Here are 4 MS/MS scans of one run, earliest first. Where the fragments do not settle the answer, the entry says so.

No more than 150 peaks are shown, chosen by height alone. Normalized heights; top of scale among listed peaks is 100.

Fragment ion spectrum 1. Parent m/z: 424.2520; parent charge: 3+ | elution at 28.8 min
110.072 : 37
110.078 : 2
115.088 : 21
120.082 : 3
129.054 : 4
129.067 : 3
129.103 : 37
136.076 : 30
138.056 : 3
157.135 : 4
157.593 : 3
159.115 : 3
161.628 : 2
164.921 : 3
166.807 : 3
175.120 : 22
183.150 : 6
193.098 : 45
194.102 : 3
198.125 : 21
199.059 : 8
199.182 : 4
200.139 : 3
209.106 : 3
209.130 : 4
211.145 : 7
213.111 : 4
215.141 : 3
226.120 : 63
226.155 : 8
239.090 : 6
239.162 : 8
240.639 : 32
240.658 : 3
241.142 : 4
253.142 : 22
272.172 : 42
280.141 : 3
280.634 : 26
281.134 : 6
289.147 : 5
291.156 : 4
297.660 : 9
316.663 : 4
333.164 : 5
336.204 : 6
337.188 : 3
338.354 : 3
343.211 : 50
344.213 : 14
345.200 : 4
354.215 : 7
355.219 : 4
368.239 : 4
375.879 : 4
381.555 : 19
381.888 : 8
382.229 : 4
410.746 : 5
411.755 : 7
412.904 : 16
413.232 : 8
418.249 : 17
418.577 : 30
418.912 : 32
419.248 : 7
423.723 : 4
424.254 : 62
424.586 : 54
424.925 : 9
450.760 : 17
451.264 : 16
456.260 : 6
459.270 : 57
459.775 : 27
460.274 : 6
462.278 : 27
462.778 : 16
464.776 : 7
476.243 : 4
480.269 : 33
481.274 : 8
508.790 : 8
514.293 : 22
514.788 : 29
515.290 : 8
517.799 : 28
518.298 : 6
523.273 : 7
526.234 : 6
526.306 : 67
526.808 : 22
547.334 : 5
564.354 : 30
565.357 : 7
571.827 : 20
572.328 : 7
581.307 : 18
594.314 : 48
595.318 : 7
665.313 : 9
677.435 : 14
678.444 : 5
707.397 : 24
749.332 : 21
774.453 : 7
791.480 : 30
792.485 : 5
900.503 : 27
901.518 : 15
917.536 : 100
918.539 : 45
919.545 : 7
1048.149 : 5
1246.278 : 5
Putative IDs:
1. KPQPLINHAPR, probability 99%
Organism: Homo sapiens
Identified fragments:
- y1, 175.120
- y2, 272.172
- y3, 343.211
- y4, 480.269
- y4 2+, 240.639
- y5, 594.314
- y5 2+, 297.660
- y6, 707.397
- y7 2+, 410.746
- y8, 917.536
- y8 2+, 459.270
- y10 2+, 571.827
- y10 3+, 381.555
- b2, 226.155
- b3, 354.215
- b5, 564.354
- b6, 677.435
- b7, 791.480
- b8 2+, 464.776
- y5-NH3 2+, 289.147
- y8-NH3, 900.503
- y8-NH3 2+, 450.760
- y9-NH3 2+, 514.788
- b2-NH3, 209.130
- b3-H2O, 336.204
- b3-NH3, 337.188
- b7-NH3, 774.453
- b8-NH3 2+, 456.260
- p-H2O 3+, 418.249
- p-NH3 3+, 418.577
- p 3+, 424.254
- int. PL-CO, 183.150
- int. PQ-CO, 198.125
- int. HA, 209.106
- int. PL, 211.145
- int. PQ, 226.120
- imm(H), 110.072
- y4 2+ M+1, 241.142
- y3 M+1, 344.213
- y10 3+ M+1, 381.888
- p-NH3 3+ M+1, 418.912
- p-NH3 3+ M+2, 419.248
- p 3+ M+1, 424.586
- p 3+ M+2, 424.925
- y8-NH3 2+ M+1, 451.264
- y8 2+ M+1, 459.775
- y8 2+ M+2, 460.274
- y4 M+1, 481.274
- y9-NH3 2+ M+1, 515.290
- b5 M+1, 565.357
- y10 2+ M+1, 572.328
- y5 M+1, 595.318
- b6 M+1, 678.444
- b7 M+1, 792.485
- y8 M+1, 918.539
- y8 M+2, 919.545

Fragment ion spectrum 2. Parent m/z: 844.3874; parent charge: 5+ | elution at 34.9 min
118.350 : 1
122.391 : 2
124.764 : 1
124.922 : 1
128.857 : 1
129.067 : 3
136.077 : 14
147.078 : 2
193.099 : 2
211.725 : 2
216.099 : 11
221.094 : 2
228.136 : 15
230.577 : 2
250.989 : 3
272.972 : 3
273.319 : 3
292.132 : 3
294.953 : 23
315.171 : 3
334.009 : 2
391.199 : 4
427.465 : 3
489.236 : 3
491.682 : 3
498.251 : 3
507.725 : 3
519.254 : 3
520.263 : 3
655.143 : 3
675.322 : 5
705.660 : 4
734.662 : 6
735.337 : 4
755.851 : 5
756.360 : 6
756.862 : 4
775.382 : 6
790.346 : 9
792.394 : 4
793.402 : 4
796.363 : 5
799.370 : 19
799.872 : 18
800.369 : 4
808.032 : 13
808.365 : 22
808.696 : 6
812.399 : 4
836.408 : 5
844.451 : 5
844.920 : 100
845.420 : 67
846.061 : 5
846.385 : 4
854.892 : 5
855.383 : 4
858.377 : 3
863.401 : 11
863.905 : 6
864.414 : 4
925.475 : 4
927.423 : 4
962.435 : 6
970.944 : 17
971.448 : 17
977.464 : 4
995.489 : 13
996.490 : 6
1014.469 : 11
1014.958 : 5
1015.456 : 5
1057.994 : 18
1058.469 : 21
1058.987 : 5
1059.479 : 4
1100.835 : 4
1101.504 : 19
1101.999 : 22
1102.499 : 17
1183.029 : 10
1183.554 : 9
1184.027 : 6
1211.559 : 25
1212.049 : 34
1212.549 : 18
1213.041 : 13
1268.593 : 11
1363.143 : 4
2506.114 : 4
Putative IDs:
1. LNYQSSVQGSSQSQSTLGYSSSSQQSSQYHPSHQAHRY selected as M+1, probability 80%
Identified fragments:
- y8, 995.489
- y8 2+, 498.251
- y12 2+, 755.851
- y13 2+, 799.370
- y14 2+, 863.401
- y15 2+, 927.423
- y16 2+, 970.944
- y17 2+, 1014.469
- y18 2+, 1057.994
- y18 3+, 705.660
- y19 2+, 1101.504
- y19 3+, 734.662
- y20 2+, 1183.029
- y21 2+, 1211.559
- y21 3+, 808.032
- b2, 228.136
- b3, 391.199
- b4, 519.254
- b7, 792.394
- b9, 977.464
- y8-H2O 2+, 489.236
- y13-H2O 2+, 790.346
- y14-NH3 2+, 854.892
- y16-NH3 2+, 962.435
- b6-H2O, 675.322
- b7-NH3, 775.382
- int. GY-CO, 193.099
- int. QS, 216.099
- int. GY, 221.094
- int. YQ, 292.132
- int. SVQ, 315.171
- imm(Y), 136.077
- b7 M+1, 793.402
- y13 2+ M+1, 799.872
- y13 2+ M+2, 800.369
- y21 3+ M+1, 808.365
- y21 3+ M+2, 808.696
- y14 2+ M+1, 863.905
- y14 2+ M+2, 864.414
- y16 2+ M+1, 971.448
- y8 M+1, 996.490
- y19 2+ M+1, 1101.999
- y19 2+ M+2, 1102.499

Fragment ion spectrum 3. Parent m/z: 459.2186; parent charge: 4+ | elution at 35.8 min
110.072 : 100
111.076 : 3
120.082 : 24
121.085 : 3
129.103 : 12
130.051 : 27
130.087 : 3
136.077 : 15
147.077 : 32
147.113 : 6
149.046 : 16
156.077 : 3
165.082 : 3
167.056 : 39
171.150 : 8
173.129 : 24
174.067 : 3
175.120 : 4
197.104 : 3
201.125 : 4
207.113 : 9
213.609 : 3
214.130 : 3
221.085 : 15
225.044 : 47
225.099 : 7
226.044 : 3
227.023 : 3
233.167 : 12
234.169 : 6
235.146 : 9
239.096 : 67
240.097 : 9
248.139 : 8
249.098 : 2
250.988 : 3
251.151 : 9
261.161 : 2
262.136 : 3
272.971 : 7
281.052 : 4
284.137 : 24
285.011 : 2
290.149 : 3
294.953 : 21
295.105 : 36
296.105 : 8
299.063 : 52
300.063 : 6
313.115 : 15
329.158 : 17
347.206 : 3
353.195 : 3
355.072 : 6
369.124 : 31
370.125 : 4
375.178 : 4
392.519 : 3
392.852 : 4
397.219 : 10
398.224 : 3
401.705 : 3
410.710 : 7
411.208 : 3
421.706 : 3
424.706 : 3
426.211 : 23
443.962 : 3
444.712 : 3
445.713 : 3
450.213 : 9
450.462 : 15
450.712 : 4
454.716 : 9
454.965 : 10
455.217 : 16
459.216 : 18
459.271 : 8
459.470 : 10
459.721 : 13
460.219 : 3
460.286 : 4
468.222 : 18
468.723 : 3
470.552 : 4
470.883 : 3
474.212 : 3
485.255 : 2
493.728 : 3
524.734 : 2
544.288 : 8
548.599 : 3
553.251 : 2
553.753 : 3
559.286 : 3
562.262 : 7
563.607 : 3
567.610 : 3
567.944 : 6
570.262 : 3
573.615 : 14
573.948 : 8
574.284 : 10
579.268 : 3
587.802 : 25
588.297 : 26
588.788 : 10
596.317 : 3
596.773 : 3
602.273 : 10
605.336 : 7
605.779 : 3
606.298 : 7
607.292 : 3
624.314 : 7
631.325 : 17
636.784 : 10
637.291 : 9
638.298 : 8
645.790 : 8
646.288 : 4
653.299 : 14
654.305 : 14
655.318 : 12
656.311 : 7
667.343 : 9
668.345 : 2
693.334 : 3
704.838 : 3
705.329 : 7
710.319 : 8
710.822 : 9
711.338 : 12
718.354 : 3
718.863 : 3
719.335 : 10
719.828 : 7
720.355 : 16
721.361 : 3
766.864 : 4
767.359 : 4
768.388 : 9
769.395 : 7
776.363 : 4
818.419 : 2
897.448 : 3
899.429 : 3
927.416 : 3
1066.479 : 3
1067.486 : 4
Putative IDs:
1. N[+0.9840]GRPPTSHSMHSFLHQ, probability 99%
Organism: Homo sapiens
Identified fragments:
- y1, 147.077
- y2, 284.137
- y3, 397.219
- y4, 544.288
- y5, 631.325
- y6, 768.388
- y7, 899.429
- y7 2+, 450.213
- y8 2+, 493.728
- y9 2+, 562.262
- y9 3+, 375.178
- y10 2+, 605.779
- y12 2+, 704.838
- y15 3+, 573.615
- b3, 329.158
- b3 2+, 165.082
- b4, 426.211
- b4 2+, 213.609
- b5 2+, 262.136
- b6, 624.314
- b7, 711.338
- b8 2+, 424.706
- b9 2+, 468.222
- b10, 1066.479
- b11 2+, 602.273
- b12 2+, 645.790
- y1-NH3, 130.051
- y9-H2O 2+, 553.251
- y9-NH3 2+, 553.753
- y10-H2O 2+, 596.773
- b3-H2O 2+, 156.077
- b6-H2O, 606.298
- b6-NH3, 607.292
- b7-H2O, 693.334
- b10-H2O 2+, 524.734
- b12-H2O 2+, 636.784
- b13-H2O 2+, 710.319
- b14-H2O 2+, 766.864
- a6, 596.317
- p-H2O 4+, 454.716
- p-NH3 4+, 454.965
- p 4+, 459.216
- int. FLH, 398.224
- int. HSFL, 485.255
- imm(H), 110.072
- imm(F), 120.082
- imm(H) M+1, 111.076
- imm(F) M+1, 121.085
- y7 2+ M+1, 450.712
- p-NH3 4+ M+1, 455.217
- p 4+ M+1, 459.470
- p 4+ M+2, 459.721
- b9 2+ M+1, 468.723
- y15 3+ M+1, 573.948
- y15 3+ M+2, 574.284
- b12-H2O 2+ M+1, 637.291
- b12 2+ M+1, 646.288
- b13-H2O 2+ M+1, 710.822
- b14-H2O 2+ M+1, 767.359
- y6 M+1, 769.395
- b10 M+1, 1067.486

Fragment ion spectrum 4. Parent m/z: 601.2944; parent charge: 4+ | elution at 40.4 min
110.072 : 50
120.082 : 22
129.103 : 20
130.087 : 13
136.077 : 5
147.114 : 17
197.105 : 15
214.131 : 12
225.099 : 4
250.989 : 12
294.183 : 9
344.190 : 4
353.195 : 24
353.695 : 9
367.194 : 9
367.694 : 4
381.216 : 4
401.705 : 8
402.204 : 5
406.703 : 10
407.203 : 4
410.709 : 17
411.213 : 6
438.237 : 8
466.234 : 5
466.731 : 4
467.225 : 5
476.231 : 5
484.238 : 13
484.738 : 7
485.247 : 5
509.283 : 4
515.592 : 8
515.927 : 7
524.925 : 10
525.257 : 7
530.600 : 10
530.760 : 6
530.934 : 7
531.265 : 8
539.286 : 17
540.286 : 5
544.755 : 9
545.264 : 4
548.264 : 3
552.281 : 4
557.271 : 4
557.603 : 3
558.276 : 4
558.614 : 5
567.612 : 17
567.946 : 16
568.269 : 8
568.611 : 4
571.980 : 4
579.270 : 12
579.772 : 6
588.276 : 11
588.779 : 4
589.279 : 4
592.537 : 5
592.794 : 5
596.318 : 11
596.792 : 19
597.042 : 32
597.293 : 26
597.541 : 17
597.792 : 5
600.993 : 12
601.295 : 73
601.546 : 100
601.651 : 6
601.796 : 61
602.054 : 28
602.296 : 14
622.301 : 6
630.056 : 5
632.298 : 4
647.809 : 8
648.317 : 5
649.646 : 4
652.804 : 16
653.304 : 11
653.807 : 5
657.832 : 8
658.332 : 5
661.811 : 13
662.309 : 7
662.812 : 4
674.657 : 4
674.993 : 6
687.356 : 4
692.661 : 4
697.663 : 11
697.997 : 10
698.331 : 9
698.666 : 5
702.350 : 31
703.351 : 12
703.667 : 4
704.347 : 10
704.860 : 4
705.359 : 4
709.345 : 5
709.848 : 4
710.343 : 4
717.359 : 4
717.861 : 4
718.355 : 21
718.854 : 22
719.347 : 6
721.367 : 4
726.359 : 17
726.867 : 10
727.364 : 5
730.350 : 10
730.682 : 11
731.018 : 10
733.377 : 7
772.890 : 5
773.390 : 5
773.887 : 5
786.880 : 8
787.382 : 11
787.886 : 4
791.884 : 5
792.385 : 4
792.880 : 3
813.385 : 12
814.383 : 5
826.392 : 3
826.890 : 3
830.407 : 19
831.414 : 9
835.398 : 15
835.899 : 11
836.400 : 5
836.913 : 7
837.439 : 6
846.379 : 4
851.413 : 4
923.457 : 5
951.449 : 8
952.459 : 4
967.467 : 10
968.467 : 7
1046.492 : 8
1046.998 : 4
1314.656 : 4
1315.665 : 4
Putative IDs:
1. GRPPTSHSMHSFLHQYTGSFK, probability 99%
Organism: Homo sapiens
Identified fragments:
- y1, 147.114
- y2, 294.183
- y3, 381.216
- y4, 438.237
- y5, 539.286
- y6, 702.350
- y7, 830.407
- y8, 967.467
- y8 2+, 484.238
- y11, 1314.656
- y11 2+, 657.832
- y12 2+, 726.359
- y13 2+, 791.884
- y14 2+, 835.398
- y14 3+, 557.271
- y18 2+, 1046.492
- y19 3+, 730.350
- b2, 214.131
- b5, 509.283
- b6, 596.318
- b7, 733.377
- b7 2+, 367.194
- b8 2+, 410.709
- b9, 951.449
- b9 2+, 476.231
- b10 2+, 544.755
- b11 2+, 588.276
- b12 2+, 661.811
- b13 2+, 718.355
- b14 2+, 786.880
- b14 3+, 524.925
- b15 3+, 567.612
- b18 3+, 674.657
- b19 3+, 703.667
- y1-H2O, 129.103
- y1-NH3, 130.087
- y7-NH3, 813.385
- y7-H2O 2+, 406.703
- y12-H2O 2+, 717.359
- y14-H2O 2+, 826.392
- b2-NH3, 197.105
- b8-H2O 2+, 401.705
- b9-H2O 2+, 467.225
- b11-H2O 2+, 579.270
- b12-H2O 2+, 652.804
- b13-H2O 2+, 709.345
- a9, 923.457
- p-H2O 4+, 596.792
- p-NH3 4+, 597.042
- p 4+, 601.295
- int. SH, 225.099
- imm(H), 110.072
- imm(F), 120.082
- imm(Y), 136.077
- b7 2+ M+1, 367.694
- b8-H2O 2+ M+1, 402.204
- y7-H2O 2+ M+1, 407.203
- b8 2+ M+1, 411.213
- y8 2+ M+1, 484.738
- b14 3+ M+1, 525.257
- y5 M+1, 540.286
- y14 3+ M+1, 557.603
- b15 3+ M+1, 567.946
- b11-H2O 2+ M+1, 579.772
- b11 2+ M+1, 588.779
- b11 2+ M+2, 589.279
- p-NH3 4+ M+1, 597.293
- p-NH3 4+ M+2, 597.541
- p-NH3 4+ M+3, 597.792
- p 4+ M+1, 601.546
- p 4+ M+2, 601.796
- b12-H2O 2+ M+1, 653.304
- b12-H2O 2+ M+2, 653.807
- y11 2+ M+1, 658.332
- b12 2+ M+1, 662.309
- b12 2+ M+2, 662.812
- b18 3+ M+1, 674.993
- y6 M+1, 703.351
- b13-H2O 2+ M+1, 709.848
- y12-H2O 2+ M+1, 717.861
- b13 2+ M+1, 718.854
- y12 2+ M+1, 726.867
- y12 2+ M+2, 727.364
- y19 3+ M+1, 730.682
- y19 3+ M+2, 731.018
- b14 2+ M+1, 787.382
- b14 2+ M+2, 787.886
- y13 2+ M+1, 792.385
- y13 2+ M+2, 792.880
- y7-NH3 M+1, 814.383
- y14-H2O 2+ M+1, 826.890
- y7 M+1, 831.414
- y14 2+ M+1, 835.899
- y14 2+ M+2, 836.400
- b9 M+1, 952.459
- y8 M+1, 968.467
- y18 2+ M+1, 1046.998
- y11 M+1, 1315.665

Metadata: Sampled organism(s): Homo sapiens. Fragmentation by HCD.